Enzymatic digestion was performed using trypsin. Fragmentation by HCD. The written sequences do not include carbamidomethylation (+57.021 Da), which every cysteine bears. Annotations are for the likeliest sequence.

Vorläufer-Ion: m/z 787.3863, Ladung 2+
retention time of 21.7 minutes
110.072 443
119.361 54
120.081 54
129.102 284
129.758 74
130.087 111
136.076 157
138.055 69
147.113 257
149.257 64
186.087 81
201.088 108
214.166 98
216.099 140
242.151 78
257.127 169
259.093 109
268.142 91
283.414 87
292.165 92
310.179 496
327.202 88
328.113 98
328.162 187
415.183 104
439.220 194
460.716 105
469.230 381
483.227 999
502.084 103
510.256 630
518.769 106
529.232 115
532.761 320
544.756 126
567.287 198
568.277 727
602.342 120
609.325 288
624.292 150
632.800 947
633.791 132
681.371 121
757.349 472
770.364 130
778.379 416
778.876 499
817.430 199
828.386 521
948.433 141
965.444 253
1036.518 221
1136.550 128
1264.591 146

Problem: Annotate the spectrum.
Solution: 110.07 is Imm-H | 129.10 is y(1)-H2O | 130.09 is y(1)-NH3 | 136.08 is Imm-Y | 147.11 is y(1) | 201.09 is internal AE | 268.14 is b(2)-NH3 | 292.17 is y(2)-H2O | 310.18 is y(2) | 439.22 is y(3) | 483.23 is b(8)(2+) | 510.26 is y(4) | 529.23 is b(4) | 532.76 is b(9)(2+) | 568.28 is b(10)(2+) | 609.33 is y(5) | 624.29 is b(11)-NH3(2+) | 632.80 is b(11)(2+) | 757.35 is b(6) | 778.38 is prec-H2O(2+) | 778.88 is prec-NH3(2+) | 817.43 is y(7) | 828.39 is b(7) | 965.44 is b(8) | 1264.59 is b(11)

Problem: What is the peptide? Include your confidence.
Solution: QRDELDAHVAEYK
Confidence: very strong
Lower-ranked matches: none